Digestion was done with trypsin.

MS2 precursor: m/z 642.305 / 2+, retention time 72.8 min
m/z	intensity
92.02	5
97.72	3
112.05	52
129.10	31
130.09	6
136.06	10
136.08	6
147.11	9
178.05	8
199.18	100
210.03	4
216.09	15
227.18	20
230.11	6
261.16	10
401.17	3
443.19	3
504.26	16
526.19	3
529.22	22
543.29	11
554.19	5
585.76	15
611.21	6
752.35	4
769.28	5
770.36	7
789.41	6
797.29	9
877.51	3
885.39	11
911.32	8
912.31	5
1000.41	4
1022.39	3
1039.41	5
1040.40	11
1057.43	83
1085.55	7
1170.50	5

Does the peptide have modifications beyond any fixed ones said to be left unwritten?
No, none.

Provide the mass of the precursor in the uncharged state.
1282.595 Da, which is the difference m/z − 1.00728 multiplied by 2.

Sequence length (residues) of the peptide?
Residue count: 11.

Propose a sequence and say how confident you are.
LIGDDEHGWNK (confidence 0.99)

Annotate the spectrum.
129.10 [y1-H2O], 130.09 [y1-NH3], 147.11 [y1], 199.18 [a2], 227.18 [b2], 261.16 [y2], 401.17 [int. IGDD], 443.19 [y7²⁺], 504.26 [y4], 529.22 [y9²⁺], 585.76 [y10²⁺], 752.35 [y6-H2O], 770.36 [y6], 885.39 [y7], 1000.41 [y8], 1039.41 [y9-H2O], 1040.40 [y9-NH3], 1057.43 [y9], 1170.50 [y10]